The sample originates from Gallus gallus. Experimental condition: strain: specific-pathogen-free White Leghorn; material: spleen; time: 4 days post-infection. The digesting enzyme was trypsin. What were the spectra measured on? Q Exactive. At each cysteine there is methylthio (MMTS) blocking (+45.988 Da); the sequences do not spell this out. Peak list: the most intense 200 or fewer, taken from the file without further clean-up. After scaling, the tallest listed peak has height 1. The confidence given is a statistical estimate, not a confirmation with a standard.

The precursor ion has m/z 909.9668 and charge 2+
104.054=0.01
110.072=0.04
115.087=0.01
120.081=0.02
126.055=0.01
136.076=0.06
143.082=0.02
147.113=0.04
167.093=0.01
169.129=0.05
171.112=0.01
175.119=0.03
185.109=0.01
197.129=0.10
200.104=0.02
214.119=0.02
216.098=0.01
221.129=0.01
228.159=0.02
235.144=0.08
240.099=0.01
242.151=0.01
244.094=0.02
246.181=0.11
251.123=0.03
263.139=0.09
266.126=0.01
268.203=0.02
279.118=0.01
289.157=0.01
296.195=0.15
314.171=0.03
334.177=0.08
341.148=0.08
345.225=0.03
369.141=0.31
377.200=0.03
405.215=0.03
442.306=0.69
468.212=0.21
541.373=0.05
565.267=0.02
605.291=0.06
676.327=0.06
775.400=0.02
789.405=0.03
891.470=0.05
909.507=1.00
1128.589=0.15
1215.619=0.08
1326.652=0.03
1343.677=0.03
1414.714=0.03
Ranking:
#1 YVAAAQSPELLASQNEK, probability 0.99
Modifications: none
Formula: C79H127N21O28
Calculated monoisotopic mass: 1817.9159 Da
Precursor mass error: +1.7 ppm
Explained intensity: 21%
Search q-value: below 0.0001
Protein: Golgin A2 (GOLGA2, A0A8V1AJE2)
Protein's organism: Gallus gallus
Neutral mass: 1817.919 Da
Annotated peaks:
147.11,y1
605.29,y5
676.33,y6
789.41,y7
1128.59,y10
1215.62,y11
1343.68,y12
1414.71,y13
263.14,b2
334.18,b3
405.22,b4
1326.65,y12-NH3
235.14,a2
214.12,AAA internal
242.15,VAA internal
136.08,Y immonium